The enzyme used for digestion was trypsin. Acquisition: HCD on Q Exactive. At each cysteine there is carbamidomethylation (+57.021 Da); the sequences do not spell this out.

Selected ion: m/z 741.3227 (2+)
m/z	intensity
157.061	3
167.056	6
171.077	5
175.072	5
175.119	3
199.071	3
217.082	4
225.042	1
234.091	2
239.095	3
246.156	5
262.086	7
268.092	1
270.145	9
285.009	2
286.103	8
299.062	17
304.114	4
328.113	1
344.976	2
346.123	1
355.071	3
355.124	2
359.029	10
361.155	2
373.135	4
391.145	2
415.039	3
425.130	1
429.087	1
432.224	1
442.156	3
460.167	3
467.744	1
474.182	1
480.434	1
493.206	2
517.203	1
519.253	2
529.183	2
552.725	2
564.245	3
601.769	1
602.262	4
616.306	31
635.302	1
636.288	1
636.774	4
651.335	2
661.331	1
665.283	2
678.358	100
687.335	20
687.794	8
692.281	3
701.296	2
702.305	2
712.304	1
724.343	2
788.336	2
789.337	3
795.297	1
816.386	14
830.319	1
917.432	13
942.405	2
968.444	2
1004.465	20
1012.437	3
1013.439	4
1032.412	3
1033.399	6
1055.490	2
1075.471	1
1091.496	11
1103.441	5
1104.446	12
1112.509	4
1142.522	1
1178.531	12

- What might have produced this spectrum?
  SSESSSTEAPSGEAR
Assignment confidence: firm, 99%

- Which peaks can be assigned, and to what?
  157.061 b2-H2O
175.072 b2
175.119 y1
246.156 y2
286.103 b3-H2O
304.114 b3
373.135 b4-H2O
391.145 b4
432.224 y4
460.167 b5-H2O
519.253 y5
616.306 y6
687.335 y7
795.297 b8
816.386 y8
917.432 y9
1004.465 y10
1032.412 b11-H2O
1091.496 y11
1178.531 y12